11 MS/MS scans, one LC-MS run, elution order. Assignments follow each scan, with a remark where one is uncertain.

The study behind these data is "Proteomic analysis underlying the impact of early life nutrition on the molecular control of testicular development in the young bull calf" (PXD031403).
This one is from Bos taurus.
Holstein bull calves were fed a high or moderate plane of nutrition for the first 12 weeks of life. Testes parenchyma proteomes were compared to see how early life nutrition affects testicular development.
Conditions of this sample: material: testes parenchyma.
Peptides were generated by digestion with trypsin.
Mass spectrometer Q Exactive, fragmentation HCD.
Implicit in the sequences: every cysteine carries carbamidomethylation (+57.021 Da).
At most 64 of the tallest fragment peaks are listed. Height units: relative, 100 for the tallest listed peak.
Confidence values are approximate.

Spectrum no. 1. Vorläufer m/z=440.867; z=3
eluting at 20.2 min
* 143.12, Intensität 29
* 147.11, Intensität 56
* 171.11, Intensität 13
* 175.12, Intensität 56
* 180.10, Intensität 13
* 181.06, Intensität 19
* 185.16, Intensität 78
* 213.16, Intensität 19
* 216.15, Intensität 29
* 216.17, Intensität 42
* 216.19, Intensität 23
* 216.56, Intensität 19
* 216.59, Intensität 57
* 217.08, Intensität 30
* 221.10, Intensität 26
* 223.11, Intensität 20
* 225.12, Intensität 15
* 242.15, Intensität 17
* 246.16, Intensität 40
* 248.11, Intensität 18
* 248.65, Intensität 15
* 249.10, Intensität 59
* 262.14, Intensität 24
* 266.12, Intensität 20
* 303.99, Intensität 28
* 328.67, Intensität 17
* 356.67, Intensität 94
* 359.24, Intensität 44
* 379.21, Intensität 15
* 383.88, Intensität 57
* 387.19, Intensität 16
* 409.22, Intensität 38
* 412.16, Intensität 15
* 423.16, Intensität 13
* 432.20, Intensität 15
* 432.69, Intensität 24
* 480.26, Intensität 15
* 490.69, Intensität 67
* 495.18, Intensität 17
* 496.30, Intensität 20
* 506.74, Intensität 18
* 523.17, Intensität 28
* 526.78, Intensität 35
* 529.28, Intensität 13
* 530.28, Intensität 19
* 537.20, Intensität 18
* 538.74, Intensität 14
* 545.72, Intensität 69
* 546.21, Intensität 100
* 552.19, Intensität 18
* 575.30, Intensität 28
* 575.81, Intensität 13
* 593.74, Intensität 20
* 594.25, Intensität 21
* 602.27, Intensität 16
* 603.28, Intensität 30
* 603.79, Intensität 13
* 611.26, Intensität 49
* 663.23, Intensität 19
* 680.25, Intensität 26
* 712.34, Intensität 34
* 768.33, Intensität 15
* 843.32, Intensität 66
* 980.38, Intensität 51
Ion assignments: no ion series assigned
Candidate sequences: none found

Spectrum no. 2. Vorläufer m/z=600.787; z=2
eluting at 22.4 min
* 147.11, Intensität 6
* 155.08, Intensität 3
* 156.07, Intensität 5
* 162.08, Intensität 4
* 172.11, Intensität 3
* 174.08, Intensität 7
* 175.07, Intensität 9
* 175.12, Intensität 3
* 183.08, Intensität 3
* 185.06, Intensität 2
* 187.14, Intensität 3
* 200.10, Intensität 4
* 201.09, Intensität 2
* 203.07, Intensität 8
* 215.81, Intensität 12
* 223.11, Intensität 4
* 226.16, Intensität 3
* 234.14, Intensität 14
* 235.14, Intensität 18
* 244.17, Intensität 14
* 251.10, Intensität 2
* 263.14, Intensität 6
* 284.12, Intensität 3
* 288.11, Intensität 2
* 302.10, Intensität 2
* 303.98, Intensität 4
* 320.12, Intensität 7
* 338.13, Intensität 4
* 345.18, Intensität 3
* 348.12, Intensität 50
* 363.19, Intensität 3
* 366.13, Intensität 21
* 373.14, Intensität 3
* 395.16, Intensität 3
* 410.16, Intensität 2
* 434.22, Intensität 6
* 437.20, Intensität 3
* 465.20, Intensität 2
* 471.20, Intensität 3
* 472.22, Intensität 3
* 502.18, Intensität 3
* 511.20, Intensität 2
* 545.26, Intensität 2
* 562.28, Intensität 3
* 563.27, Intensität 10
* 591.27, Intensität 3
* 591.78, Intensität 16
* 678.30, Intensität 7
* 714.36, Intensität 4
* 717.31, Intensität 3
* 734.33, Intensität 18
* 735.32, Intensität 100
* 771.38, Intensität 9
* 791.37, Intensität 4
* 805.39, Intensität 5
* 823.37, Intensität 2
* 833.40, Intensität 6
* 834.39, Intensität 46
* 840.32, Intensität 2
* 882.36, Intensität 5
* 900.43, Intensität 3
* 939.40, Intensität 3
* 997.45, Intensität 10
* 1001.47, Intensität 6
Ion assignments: 147.11 = y1, 172.11 = a2, 183.08 = b2-NH3, 200.10 = b2, 226.16 = y2-H2O, 244.17 = y2, 284.12 = b3-NH3, 591.78 = p-H2O^2, 714.36 = y6, 771.38 = y7, 840.32 = b8-H2O, 900.43 = y8, 939.40 = b9-H2O, 1001.47 = y9
Candidate sequences:
1. QATEGPCNVPK, very likely
Calculated mass: 1199.5605 Da
Bonds covered: 6 of 10
Species: Bos taurus

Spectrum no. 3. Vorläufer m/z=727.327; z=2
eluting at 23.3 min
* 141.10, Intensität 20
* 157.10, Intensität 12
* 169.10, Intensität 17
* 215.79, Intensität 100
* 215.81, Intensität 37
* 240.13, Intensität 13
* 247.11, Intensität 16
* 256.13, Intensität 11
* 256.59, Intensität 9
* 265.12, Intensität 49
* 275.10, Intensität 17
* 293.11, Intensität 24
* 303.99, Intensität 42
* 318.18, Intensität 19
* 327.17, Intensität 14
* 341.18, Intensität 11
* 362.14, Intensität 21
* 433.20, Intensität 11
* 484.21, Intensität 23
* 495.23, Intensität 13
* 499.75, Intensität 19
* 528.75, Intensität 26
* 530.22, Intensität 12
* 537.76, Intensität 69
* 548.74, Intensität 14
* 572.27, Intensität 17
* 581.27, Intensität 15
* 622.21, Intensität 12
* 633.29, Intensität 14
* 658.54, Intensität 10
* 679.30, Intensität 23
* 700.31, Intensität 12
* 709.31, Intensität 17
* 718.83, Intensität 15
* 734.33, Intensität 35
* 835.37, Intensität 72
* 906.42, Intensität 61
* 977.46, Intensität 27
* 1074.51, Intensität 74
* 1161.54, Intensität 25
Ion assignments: 141.10 = int PA-CO, 169.10 = int PA, 240.13 = int PAA, 256.13 = int SPA, 265.12 = a2, 275.10 = b2-H2O, 293.11 = b2, 318.18 = y4, 327.17 = int SPAA, 341.18 = int PAAT, 362.14 = b3-H2O, 433.20 = y5, 528.75 = y12-H2O^2, 530.22 = b5-H2O, 537.76 = y12^2, 572.27 = y13-H2O^2, 581.27 = y13^2, 633.29 = y7, 734.33 = y8, 835.37 = y9, 906.42 = y10, 977.46 = y11, 1074.51 = y12, 1161.54 = y13
Candidate sequences:
1. EYSPAATTAEN[Deamidated]GGGK, near certain
Calculated mass: 1452.6369 Da
Bonds covered: 9 of 14
Species: Bos taurus

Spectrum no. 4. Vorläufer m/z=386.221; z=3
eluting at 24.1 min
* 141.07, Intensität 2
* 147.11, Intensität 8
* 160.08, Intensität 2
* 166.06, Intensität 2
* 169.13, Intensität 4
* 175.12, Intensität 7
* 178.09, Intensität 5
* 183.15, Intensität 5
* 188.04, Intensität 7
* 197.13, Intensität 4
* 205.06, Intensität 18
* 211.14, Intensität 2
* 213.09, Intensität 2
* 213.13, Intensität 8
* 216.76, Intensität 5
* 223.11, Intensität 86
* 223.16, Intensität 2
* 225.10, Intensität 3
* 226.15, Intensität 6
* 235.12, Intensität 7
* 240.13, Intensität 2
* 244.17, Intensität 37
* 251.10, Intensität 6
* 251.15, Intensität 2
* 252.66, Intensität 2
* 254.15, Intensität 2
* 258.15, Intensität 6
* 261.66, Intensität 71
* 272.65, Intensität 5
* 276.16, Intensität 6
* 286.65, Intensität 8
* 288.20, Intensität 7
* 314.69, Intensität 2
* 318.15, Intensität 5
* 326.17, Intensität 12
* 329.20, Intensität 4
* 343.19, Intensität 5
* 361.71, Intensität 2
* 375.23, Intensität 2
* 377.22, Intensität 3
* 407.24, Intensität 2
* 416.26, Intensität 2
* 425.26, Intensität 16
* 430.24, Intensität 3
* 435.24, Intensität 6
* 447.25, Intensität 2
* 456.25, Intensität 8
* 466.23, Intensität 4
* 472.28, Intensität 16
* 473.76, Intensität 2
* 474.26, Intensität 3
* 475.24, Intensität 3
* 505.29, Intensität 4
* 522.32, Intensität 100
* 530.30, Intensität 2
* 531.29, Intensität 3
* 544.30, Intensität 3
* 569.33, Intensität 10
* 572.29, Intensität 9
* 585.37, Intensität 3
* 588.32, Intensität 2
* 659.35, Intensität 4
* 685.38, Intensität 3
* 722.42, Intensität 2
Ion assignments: 147.11 = y1, 183.15 = a2, 211.14 = b2, 258.15 = y2-H2O, 276.16 = y2, 286.65 = b5^2, 343.19 = b6^2, 361.71 = y6^2, 375.23 = y3, 407.24 = a4, 430.24 = y7^2, 435.24 = b4, 472.28 = y4, 473.76 = y8^2, 530.30 = y9^2, 544.30 = a5, 572.29 = b5, 585.37 = y5, 685.38 = b6, 722.42 = y6
Candidate sequences:
1. PLSHHIPVEK, near certain
Calculated mass: 1155.6400 Da
Bonds covered: 9 of 9

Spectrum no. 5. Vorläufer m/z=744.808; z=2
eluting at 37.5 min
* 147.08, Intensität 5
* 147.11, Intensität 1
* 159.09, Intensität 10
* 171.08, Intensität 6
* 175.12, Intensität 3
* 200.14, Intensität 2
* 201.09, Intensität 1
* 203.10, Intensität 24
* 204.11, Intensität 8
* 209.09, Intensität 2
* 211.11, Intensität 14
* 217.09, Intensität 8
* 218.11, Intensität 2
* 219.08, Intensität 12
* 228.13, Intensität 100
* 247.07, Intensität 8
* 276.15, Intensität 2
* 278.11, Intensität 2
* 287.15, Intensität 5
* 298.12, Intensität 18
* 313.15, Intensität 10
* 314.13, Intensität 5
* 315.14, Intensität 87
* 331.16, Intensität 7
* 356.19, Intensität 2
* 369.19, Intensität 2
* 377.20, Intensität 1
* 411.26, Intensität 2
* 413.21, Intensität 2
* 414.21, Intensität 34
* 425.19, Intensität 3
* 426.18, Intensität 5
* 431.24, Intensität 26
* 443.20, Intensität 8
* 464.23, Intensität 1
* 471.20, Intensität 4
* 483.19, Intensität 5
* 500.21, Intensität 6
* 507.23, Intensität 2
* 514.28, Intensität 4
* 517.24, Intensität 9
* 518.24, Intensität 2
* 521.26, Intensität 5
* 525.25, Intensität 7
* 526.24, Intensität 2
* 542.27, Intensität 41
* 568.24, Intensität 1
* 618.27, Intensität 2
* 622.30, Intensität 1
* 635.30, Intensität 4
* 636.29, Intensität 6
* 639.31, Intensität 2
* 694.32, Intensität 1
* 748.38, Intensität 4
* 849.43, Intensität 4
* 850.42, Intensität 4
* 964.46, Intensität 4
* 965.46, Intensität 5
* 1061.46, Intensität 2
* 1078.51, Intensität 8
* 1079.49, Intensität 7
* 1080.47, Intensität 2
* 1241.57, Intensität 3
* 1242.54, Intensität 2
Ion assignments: 147.11 = y1, 219.08 = a2, 247.07 = b2, 276.15 = y2, 377.20 = y3, 464.23 = y4, 521.26 = y5, 618.27 = y6-NH3, 635.30 = y6, 748.38 = y7, 849.43 = y8, 964.46 = y9, 1061.46 = y10-H2O, 1079.49 = y10, 1242.54 = y11
Candidate sequences:
1. DMYN[Deamidated]DTLNGSTEK, very likely
Calculated mass: 1487.6086 Da
Bonds covered: 11 of 12
Species: Bos taurus

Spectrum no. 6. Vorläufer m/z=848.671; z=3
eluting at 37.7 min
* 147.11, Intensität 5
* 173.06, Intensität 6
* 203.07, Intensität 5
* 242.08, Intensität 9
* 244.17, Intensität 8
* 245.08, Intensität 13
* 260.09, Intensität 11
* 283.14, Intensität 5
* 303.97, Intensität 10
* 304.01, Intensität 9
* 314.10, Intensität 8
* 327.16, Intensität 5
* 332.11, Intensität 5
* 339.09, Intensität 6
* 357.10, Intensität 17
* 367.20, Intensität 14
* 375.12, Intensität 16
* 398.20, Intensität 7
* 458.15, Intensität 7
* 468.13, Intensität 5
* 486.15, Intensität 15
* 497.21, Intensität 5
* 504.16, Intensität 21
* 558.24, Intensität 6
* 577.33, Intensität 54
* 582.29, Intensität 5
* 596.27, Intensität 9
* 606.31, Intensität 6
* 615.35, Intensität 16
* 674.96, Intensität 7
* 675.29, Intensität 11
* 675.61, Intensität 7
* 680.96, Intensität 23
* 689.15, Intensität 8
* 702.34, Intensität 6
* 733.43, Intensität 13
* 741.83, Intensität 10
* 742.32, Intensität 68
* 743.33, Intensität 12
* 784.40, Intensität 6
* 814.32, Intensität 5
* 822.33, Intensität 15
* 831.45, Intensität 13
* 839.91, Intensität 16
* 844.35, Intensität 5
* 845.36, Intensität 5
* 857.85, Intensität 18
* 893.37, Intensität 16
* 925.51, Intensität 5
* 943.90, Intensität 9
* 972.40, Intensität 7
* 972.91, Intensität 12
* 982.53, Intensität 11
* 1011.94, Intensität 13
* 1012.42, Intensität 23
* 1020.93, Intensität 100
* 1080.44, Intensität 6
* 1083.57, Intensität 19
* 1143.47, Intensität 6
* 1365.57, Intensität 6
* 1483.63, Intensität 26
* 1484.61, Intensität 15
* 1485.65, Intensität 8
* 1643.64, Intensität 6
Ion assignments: 147.11 = y1, 173.06 = b2, 203.07 = int SD, 242.08 = b3-H2O, 245.08 = int DE, 260.09 = b3, 314.10 = int SDE-H2O, 327.16 = int PGTA, 332.11 = int SDE, 357.10 = b4-H2O, 367.20 = y3, 375.12 = b4, 398.20 = int PGTAA, 486.15 = b5-H2O, 504.16 = b5, 558.24 = int PGTAAC, 582.29 = y5, 742.32 = y13^2, 822.33 = y14^2, 857.85 = y15^2, 893.37 = y16^2, 943.90 = y17^2, 972.40 = y18^2, 1011.94 = y19-H2O^2, 1012.42 = y19-NH3^2, 1020.93 = y19^2, 1483.63 = y13, 1643.64 = y14
Candidate sequences:
1. DGSDEPGTAACPN[Deamidated]GSFHCTNTGYK, likely
2. DGSDEPGTAACPNGSFHCTN[Deamidated]TGYK, long shot
The site of the modification is ambiguous.
Species: Bos taurus

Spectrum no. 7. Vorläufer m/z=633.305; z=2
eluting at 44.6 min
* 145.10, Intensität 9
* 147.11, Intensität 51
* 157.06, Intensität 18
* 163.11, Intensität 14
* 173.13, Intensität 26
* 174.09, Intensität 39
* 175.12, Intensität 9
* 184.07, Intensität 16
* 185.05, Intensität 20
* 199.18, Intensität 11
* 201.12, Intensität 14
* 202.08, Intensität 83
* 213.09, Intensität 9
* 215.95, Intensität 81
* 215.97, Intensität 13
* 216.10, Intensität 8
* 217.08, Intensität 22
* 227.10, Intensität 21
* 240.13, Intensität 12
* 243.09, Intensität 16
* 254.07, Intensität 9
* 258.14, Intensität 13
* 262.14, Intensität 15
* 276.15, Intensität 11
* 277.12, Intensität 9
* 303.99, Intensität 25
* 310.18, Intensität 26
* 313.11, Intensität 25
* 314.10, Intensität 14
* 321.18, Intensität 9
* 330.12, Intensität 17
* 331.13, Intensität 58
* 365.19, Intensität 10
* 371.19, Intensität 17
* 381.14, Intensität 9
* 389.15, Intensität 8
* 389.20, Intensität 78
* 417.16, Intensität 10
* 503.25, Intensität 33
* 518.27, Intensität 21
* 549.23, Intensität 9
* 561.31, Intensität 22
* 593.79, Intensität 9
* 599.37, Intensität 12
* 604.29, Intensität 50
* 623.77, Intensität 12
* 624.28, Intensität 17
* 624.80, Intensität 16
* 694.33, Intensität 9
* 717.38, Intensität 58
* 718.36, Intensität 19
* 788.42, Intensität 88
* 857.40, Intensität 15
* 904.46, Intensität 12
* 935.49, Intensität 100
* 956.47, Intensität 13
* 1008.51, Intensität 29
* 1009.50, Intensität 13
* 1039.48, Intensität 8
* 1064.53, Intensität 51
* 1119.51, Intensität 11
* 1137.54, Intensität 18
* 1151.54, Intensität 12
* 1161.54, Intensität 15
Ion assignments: 147.11 = y1, 174.09 = a2, 184.07 = b2-H2O, 185.05 = b2-NH3, 202.08 = b2, 216.10 = int TN, 217.08 = int SE, 258.14 = y2-H2O, 276.15 = y2, 277.12 = int EF, 313.11 = b3-H2O, 314.10 = b3-NH3, 331.13 = b3, 371.19 = y3-H2O, 389.20 = y3, 503.25 = y4, 549.23 = b5, 604.29 = y5, 624.80 = p-NH3^2, 717.38 = y6, 788.42 = y7, 935.49 = y8, 1064.53 = y9
Candidate sequences:
1. NSEFALTNP[Oxidation]EK, very likely
Calculated mass: 1264.5935 Da
Bonds covered: 9 of 10
Species: Bos taurus

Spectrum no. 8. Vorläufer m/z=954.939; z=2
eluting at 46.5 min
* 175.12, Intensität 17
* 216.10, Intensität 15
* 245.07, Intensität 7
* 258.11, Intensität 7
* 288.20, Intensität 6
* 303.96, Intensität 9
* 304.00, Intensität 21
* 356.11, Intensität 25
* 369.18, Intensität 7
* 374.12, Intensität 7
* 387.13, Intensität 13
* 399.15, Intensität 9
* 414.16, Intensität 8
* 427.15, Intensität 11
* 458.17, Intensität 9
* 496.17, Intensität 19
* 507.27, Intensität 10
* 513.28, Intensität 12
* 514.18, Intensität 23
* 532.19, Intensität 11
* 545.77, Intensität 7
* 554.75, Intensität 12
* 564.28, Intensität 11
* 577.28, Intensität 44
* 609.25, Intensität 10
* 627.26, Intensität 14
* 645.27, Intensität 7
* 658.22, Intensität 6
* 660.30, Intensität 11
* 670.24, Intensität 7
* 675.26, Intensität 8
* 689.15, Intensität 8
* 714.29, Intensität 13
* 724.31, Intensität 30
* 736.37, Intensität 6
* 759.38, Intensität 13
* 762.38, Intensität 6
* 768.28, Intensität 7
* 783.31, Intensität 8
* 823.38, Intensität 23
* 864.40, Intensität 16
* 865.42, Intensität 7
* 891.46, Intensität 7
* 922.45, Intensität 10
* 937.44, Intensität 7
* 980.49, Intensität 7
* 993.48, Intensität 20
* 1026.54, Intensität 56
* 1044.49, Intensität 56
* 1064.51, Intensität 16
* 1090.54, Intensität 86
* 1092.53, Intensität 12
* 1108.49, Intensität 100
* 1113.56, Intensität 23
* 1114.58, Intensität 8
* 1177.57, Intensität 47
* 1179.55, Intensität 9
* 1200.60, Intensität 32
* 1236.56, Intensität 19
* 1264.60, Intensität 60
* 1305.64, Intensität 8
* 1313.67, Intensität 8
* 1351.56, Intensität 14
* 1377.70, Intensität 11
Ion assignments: 175.12 = y1, 245.07 = int ED, 356.11 = b3-H2O, 374.12 = b3, 427.15 = b4-H2O, 513.28 = y5-CH4SO, 514.18 = b5-H2O, 532.19 = b5, 545.77 = y10^2, 577.28 = y5, 627.26 = b6-H2O, 645.27 = b6, 714.29 = b7-H2O, 724.31 = y6, 759.38 = y15-H2O^2, 823.38 = y7, 922.45 = y8, 993.48 = y9, 1026.54 = y10-CH4SO, 1090.54 = y10, 1177.57 = y11, 1200.60 = y12-CH4SO, 1264.60 = y12
Candidate sequences:
1. EEDASLSSPAVVM[Oxidation]PTM[Oxidation]GR, toss-up
2. EEDASLSSPAVVM[Oxidation]P[Oxidation]TMGR, long shot
The site of the modification is ambiguous.

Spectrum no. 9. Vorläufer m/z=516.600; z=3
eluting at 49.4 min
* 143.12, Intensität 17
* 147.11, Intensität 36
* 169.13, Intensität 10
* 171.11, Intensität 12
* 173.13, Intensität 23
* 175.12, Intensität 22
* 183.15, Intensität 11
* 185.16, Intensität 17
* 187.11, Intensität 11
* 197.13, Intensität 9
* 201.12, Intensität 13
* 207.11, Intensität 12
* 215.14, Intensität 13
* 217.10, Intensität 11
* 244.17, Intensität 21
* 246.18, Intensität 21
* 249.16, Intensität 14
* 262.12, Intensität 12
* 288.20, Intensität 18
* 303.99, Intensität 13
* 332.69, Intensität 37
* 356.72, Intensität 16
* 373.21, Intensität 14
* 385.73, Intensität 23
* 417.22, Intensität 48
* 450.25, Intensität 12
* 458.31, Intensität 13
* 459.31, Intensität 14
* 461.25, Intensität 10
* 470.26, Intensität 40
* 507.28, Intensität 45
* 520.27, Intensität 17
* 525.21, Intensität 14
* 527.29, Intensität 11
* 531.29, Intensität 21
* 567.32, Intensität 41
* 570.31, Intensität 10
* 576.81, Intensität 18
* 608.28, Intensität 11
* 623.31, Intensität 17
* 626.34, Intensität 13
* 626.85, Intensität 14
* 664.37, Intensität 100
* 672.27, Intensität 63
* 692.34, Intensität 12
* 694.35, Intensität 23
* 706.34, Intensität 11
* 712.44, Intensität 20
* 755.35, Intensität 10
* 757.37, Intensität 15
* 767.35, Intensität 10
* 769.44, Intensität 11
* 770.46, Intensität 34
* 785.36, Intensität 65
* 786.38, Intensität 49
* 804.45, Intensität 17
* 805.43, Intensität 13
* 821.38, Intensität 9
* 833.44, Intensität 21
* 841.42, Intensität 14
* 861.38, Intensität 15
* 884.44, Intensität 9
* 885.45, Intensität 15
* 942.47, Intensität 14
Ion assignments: 147.11 = y1, 187.11 = y3^2, 332.69 = y6^2, 373.21 = y3, 470.26 = y4, 525.21 = b5, 567.32 = y5, 664.37 = y6, 672.27 = b6, 692.34 = b13-H2O^2, 767.35 = b7-H2O, 785.36 = b7, 884.44 = b8
Candidate sequences:
1. HSQN[Deamidated]GFIVPPPPEK, very likely
2. HSQ[Deamidated]NGFIVPPPPEK, long shot
The site of the modification is ambiguous.
Calculated mass: 1546.7780 Da
Bonds covered: 8 of 13
Species: Bos taurus

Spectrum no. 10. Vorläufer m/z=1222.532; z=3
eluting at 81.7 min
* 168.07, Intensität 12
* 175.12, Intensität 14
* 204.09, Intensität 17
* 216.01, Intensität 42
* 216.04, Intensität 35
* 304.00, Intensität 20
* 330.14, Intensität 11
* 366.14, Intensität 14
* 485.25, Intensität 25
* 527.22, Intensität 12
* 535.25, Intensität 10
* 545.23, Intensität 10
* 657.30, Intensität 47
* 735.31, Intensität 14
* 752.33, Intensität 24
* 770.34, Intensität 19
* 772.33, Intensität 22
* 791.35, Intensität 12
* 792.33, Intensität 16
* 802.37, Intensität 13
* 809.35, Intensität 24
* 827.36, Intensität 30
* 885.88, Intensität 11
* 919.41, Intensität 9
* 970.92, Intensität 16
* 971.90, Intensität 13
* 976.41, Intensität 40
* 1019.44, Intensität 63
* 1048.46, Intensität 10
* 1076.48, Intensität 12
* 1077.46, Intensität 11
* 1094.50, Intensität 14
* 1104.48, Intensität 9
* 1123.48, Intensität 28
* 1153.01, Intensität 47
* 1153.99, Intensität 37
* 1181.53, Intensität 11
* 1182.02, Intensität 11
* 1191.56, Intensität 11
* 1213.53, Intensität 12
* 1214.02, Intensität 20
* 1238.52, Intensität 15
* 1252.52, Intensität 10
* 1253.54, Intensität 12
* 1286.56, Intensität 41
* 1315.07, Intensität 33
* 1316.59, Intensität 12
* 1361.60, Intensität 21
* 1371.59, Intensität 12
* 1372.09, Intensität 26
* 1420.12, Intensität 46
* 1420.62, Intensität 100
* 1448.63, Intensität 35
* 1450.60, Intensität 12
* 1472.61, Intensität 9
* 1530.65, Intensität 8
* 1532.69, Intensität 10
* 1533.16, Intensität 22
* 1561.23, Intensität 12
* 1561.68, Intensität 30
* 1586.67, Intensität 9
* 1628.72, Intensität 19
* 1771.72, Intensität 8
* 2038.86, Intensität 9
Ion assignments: 175.12 = y1, 330.14 = b4, 485.25 = y3, 527.22 = b6-H2O, 535.25 = int PP[Oxidation]GPP[Oxidation]G, 545.23 = b6, 657.30 = y5, 752.33 = b9-H2O, 770.34 = b9, 772.33 = y6, 809.35 = b10-H2O, 827.36 = b10, 885.88 = y16^2, 919.41 = y7, 970.92 = y18^2, 976.41 = y8, 1019.44 = y19^2, 1076.48 = b13-H2O, 1077.46 = b13-NH3, 1094.50 = b13, 1104.48 = y21^2, 1123.48 = y9, 1153.01 = y22^2, 1191.56 = b14, 1252.52 = y10, 1253.54 = y10 13C, 1286.56 = y25^2, 1315.07 = y26^2, 1361.60 = b16, 1371.59 = y27^2, 1372.09 = y27^2 13C, 1420.12 = y28^2, 1420.62 = y28^2 13C, 1448.63 = y29^2, 1472.61 = y12, 1532.69 = y31^2, 1586.67 = y14, 1628.72 = b19
Candidate sequences:
1. GSQGSQGPAGPP[Oxidation]GPP[Oxidation]GPP[Oxidation]GPP[Oxidation]GPSGGGYEFGFDGDFYR, likely

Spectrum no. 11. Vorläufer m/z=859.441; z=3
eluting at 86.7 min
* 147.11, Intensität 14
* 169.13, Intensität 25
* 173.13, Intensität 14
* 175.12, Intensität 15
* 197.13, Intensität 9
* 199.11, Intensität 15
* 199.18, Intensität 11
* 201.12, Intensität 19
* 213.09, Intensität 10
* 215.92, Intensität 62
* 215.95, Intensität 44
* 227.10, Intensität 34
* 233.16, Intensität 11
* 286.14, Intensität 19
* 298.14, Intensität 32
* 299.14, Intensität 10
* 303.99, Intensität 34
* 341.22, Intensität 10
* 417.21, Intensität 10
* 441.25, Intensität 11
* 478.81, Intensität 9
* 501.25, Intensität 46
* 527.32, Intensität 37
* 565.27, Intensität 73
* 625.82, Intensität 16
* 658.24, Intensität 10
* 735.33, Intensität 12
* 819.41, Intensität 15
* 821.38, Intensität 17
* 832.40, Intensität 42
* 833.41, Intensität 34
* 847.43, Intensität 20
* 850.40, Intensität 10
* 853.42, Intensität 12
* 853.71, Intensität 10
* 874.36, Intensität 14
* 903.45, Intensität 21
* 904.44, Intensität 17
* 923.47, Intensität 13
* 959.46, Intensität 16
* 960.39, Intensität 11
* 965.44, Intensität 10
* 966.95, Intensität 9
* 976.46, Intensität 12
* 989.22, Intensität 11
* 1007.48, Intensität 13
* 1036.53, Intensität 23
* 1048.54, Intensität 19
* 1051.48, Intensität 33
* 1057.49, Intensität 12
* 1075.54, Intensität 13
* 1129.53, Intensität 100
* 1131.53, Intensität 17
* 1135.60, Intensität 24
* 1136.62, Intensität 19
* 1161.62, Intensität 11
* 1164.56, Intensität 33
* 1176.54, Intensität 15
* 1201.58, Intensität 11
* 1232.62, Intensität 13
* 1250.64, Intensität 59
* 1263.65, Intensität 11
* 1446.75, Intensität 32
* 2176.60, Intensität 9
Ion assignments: 147.11 = y1, 298.14 = int PEA, 501.25 = y4, 565.27 = y10^2, 625.82 = b13^2, 735.33 = y6, 832.40 = y7, 853.42 = p-NH3^3, 903.45 = y8, 923.47 = b10, 1036.53 = b11, 1129.53 = y10, 1135.60 = b12, 1232.62 = b13-H2O, 1250.64 = b13, 1446.75 = b15
Candidate sequences:
1. AALSGEHGSLLVDPVPEAPFSPPCK via the M+1 peak, very likely
Calculated mass: 2574.2788 Da
Bonds covered: 10 of 24
Species: Bos taurus